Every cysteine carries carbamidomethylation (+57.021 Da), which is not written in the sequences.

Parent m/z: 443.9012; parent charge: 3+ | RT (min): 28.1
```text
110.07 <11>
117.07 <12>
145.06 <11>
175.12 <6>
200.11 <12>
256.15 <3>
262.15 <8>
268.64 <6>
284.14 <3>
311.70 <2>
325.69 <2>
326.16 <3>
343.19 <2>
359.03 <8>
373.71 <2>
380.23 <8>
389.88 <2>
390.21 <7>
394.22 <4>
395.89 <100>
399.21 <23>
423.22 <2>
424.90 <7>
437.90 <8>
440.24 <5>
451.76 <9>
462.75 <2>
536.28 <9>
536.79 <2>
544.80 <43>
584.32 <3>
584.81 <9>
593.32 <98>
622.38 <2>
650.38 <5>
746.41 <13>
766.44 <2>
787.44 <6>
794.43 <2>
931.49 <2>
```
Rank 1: GSPWRPLHHSR, probability 99%
Modifications: none | Molecular formula: C59H88N22O14 | Calculated mass: 1328.6850 Da | Mass error: -2.5 ppm | Matched intensity: 90% | Source protein: Centriolar satellite-associated tubulin polyglutamylase complex regulator 1 (CSTPP1, Q9H6J7) | Location: 303-313 | Protein's organism: Homo sapiens | Precursor neutral mass: 1328.682 Da | Order not shown by the fragments: P6-L7
Peak labels:
imm H 110.07
a2 117.07
b2 145.06
y1 175.12
y3 2+ 200.11
y2 262.15
y4 2+ 268.64
b5-NH3 2+ 284.14
internal WR 343.19
y6 2+ 373.71
y9 3+ 395.89
y3 399.21
y10 3+ 424.90
prec-H2O 3+ 437.90
internal PWR 440.24
y7 2+ 451.76
y4 536.28
y8 2+ 544.80
y9-H2O 2+ 584.32
y9-NH3 2+ 584.81
y9 2+ 593.32
internal PWRPL 650.38
y6 746.41
a7 766.44
internal PWRPLH 787.44
b7 794.43
b8 931.49

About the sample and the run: The sample analysed here came from Homo sapiens. Precursors were fragmented using HCD.